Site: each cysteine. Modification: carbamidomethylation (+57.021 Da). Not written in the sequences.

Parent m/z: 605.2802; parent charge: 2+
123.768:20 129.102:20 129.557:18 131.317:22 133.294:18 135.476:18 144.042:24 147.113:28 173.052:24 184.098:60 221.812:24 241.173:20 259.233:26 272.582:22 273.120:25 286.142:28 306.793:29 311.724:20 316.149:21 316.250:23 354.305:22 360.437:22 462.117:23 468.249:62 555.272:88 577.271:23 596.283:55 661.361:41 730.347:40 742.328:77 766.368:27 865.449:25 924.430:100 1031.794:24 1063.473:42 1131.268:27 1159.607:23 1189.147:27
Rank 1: GK(+100.02)GHFDTGYK [probable, 90%]
Modifications: succinylation on K2
Monoisotopic mass: 1208.5462 Da
Intensity explained: 33%
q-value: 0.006
Protein match: Succinate--CoA ligase [ADP-forming] subunit beta, mitochondrial (LSC2, P53312)
Organism: Saccharomyces cerevisiae
Residues the ladder does not order: G1-K2, G3-H4, F5-D6, T7-Y9
Peak labels:
147.113	y(1)
468.249	y(4)
730.347	y(6)
924.430	y(8)
286.142	b(2)
742.328	b(6)
129.102	y(1)-H2O
596.283	parent-H2O^2

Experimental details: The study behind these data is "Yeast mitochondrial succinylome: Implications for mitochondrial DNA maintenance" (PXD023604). The sample was obtained from Saccharomyces cerevisiae. The digest was prepared with trypsin. MS/MS on LTQ Orbitrap Elite, fragmentation by HCD.